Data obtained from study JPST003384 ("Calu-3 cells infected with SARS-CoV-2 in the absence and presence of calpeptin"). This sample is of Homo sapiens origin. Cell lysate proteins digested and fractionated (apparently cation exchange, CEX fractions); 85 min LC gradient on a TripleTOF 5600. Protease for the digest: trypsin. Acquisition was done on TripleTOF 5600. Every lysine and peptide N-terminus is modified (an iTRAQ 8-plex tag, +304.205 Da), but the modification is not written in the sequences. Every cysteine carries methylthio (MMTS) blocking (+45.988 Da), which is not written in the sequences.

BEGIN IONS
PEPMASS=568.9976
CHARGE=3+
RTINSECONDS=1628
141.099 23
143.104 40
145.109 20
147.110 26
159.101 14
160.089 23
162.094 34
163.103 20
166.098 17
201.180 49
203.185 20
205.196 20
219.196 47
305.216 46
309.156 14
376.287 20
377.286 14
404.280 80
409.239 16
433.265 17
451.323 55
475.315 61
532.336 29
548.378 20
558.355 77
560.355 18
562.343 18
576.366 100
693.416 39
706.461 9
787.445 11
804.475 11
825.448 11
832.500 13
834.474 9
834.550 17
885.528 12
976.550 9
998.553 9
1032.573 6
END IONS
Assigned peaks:
  451.323 y1 +K
  693.416 y3 +NQ
  1032.573 y6 +PNQ
  404.280 b1 +V
  475.315 b2 +A
  576.366 b3 +T
  562.343 y2-NH3
  558.355 b3-H2O
  376.287 a1
  548.378 a3
  309.156 PPN internal
Potential peptides:
* VATPPNQNQK 0.99
Formula: C60[13C]14H125N21[15N]2O22
Calculated mass: 1703.9780 Da
Precursor error: -4.1 ppm
Intensity explained: 45%
Bonds covered: 6 of 9
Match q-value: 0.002
Source protein: Transmembrane protein 214 (TMEM214, Q6NUQ4)
Neutral mass: 1703.971 Da
Residues whose order the peaks leave open: P5-Q7, N8-Q9